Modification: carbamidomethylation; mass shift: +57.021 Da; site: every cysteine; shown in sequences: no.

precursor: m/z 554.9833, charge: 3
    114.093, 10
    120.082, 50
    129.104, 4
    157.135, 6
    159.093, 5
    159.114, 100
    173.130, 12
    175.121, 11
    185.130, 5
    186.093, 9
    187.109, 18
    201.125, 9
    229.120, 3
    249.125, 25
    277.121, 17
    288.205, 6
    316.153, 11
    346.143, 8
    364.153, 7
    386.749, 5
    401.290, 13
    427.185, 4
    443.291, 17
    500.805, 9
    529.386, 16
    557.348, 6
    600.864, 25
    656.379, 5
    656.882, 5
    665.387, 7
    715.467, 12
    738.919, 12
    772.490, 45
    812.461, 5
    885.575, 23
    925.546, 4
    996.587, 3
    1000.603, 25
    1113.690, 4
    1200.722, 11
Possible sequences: {"SVFESLDLGWKLLR": "99%"}
PTMs: none | Calculated monoisotopic mass: 1661.9141 Da | Precursor mass error: +8.4 ppm | Bond coverage: 12 of 13 | Observed mass: 1661.928 Da
Peak annotations:
| m/z | ion |
|---|---|
| 159.114 | a2 |
| 120.082 | F immonium |
| 772.490 | y6 |
| 249.125 | int(FE-CO) |
| 600.864 | y10++ |
| 1000.603 | y8 |
| 885.575 | y7 |
| 187.109 | b2 |
| 443.291 | y7++ |
| 277.121 | int(FE) |
| 529.386 | y4 |
| 401.290 | y3 |
| 173.130 | int(SL-CO) |
| 738.919 | y12++ |
| 715.467 | y5 |
| 316.153 | int(SLD) |
| 175.121 | y1 |
| 1200.722 | y10 |
| 500.805 | y8++ |
| 201.125 | int(SL) |
| 346.143 | int(FES-H2O) |
| 665.387 | y11++ |
| 364.153 | int(FES) |
| 288.205 | y2 |
| 557.348 | y9++ |
| 656.882 | y11-H2O++ iso1 |
| 656.379 | y11-H2O++ |
| 159.093 | W immonium |
| 386.749 | y6++ |
| 1113.690 | y9 |
| 229.120 | int(LD) |

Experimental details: Sample species: Homo sapiens. The proteins had been digested by trypsin. The peptide ions were fragmented by HCD.